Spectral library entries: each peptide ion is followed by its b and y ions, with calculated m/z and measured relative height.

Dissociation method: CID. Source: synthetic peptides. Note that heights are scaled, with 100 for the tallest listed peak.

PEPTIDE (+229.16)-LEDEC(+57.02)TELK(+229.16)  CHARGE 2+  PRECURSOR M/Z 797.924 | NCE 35
343.254	11	b1
376.276	19	y1
472.297	20	b2
489.360	33	y2
587.324	100	b3
618.402	9	y3
716.366	20	b4
719.450	17	y4
876.397	7	b5
879.481	21	y5
977.445	7	b6
1008.523	75	y6
1106.487	35	b7
1123.550	25	y7
1219.571	19	b8
1252.593	16	y8

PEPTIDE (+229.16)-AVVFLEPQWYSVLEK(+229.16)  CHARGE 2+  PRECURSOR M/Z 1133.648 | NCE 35
376.276	5	y1
400.276	12	b2
499.344	23	b3
505.318	4	y2
618.402	12	y3
646.413	27	b4
717.471	3	y4
759.497	29	b5
804.503	10	y5
888.539	82	b6
967.566	10	y6
985.592	2	b7
1113.651	4	b8
1153.646	6	y7
1281.704	2	y8
1299.730	4	b9
1378.757	100	y9
1462.793	5	b10
1507.799	23	y10
1549.825	1	b11
1620.883	13	y11
1648.894	2	b12
1761.978	1	b13
1767.952	13	y12
1867.020	6	y13
1891.020	3	b14
1966.089	2	y14

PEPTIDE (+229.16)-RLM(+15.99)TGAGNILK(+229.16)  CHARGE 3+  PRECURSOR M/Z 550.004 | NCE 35
376.276	50	y1
489.360	100	y2
523.784	100	b8++
580.326	67	b9++
636.868	33	b10++
747.438	67	b4

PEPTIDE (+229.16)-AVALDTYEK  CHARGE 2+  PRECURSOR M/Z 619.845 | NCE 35
276.155	11	y2
301.207	3	b1
328.150	1	y5++
400.276	14	b2
420.211	2	y7++
439.219	8	y3
469.745	3	y8++
471.313	11	b3
540.266	76	y4
584.397	16	b4
655.293	2	y5
699.424	100	b5
768.377	3	y6
800.472	29	b6
839.415	5	y7
938.483	7	y8
963.535	20	b7
1092.578	42	b8

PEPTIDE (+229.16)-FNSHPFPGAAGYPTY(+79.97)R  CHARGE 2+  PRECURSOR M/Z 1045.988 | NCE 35
377.239	13	b1
418.149	4	y2
489.708	7	y8++
491.282	23	b2
518.218	12	y9++
519.196	6	y3
557.288	19	b8++
566.745	1	y10++
578.314	21	b3
592.806	2	b9++
616.249	36	y4
628.325	3	b10++
640.279	3	y11++
656.835	6	b11++
688.805	11	y12++
715.372	78	b4
738.367	8	b12++
757.335	12	y13++
779.312	13	y5
786.893	16	b13++
800.851	10	y14++
812.425	8	b5
836.334	30	y6
837.417	15	b14++
857.872	9	y15++
907.371	23	y7
958.932	13	b15++
959.494	77	b6
978.408	21	y8
1035.430	6	y9
1056.546	3	b7
1113.568	7	b8
1132.482	61	y10
1184.605	13	b9
1255.642	17	b10
1279.551	17	y11
1312.664	12	b11
1376.604	100	y12
1475.727	48	b12
1513.662	6	y13
1600.694	13	y14
1673.827	2	b14
1714.737	10	y15
1916.857	8	b15

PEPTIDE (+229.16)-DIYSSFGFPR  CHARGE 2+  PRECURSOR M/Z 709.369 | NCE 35
272.172	13	y2
345.197	100	b1
419.240	5	y3
458.281	40	b2
476.262	13	y4
621.345	37	b3
623.330	13	y5
795.409	18	b5
797.394	38	y7
942.477	15	b6
960.457	76	y8
999.498	56	b7
1073.542	68	y9
1146.567	83	b8
1243.620	8	b9